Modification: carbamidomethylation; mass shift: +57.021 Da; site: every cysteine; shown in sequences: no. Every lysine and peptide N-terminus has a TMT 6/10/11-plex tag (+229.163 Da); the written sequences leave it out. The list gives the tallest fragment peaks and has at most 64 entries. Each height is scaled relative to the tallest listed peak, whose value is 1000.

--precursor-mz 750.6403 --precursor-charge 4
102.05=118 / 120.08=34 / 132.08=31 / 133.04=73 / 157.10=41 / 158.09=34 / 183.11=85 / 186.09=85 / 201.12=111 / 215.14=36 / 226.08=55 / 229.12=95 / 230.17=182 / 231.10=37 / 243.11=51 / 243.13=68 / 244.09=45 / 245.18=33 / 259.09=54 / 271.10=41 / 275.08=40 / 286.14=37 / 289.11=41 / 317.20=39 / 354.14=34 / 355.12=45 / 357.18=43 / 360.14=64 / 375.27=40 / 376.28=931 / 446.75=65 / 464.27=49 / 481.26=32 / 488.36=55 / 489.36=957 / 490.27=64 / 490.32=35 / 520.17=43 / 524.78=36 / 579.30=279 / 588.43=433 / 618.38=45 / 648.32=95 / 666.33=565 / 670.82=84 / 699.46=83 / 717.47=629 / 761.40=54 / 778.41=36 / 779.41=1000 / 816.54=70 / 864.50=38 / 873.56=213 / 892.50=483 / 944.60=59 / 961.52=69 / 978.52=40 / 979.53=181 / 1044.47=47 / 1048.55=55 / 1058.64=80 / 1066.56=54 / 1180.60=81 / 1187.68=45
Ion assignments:
mz,ion
376.28,y1 +K
489.36,y2 +L
245.18,y2^2+
588.43,y3 +V
717.47,y4 +E
816.54,y5 +V
873.56,y6 +G
944.60,y7 +A
1058.64,y8 +N
1187.68,y9 +E
317.20,b1 +S
464.27,b2 +F
579.30,b3 +D
666.33,b4 +S
779.41,b5 +L
892.50,b6 +I
979.53,b7 +S
1066.56,b8 +S
1180.60,b9 +N
699.46,y4-H2O
648.32,b4-H2O
761.40,b5-H2O
961.52,b7-H2O
1048.55,b8-H2O
864.50,a6
157.10,GV internal
158.09,NA-CO internal
183.11,SL-H2O internal
186.09,NA internal
201.12,SL internal
215.14,EL-CO internal
226.08,EN-H2O internal
229.12,VE internal
231.10,TE internal
243.11,NAG internal
243.13,EL internal
244.09,EN internal
259.09,EE internal
271.10,SSN-H2O internal
275.08,NC internal
286.14,GVE internal
289.11,SSN internal
357.18,LEN internal
360.14,TEE internal
520.17,CTEE internal
102.05,imm E
120.08,imm F
133.04,imm C(cam)
230.17,cleaved tag
Possible peptides:
- SFDSLISSNCTEELENAGVEVLK | 0.99
Modifications: only the fixed ones
Share of listed intensity explained: 92%
Species: Rattus norvegicus
Order not fixed by the main ion series: C10-L14

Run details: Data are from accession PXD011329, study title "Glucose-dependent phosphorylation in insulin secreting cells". Origin (species): Rattus norvegicus. Recorded for this sample: strain: INS-1E; material: cell lysate; medium: Krebs-Ringer bicarbonate HEPES buffer; extract: TiO2 phosphopeptide-enriched; multiplexed conditions: high glucose 16.7 mM and low glucose 2.5 mM at 5, 30 and 60 min. Cleaved with trypsin. Measured on LTQ Orbitrap Elite.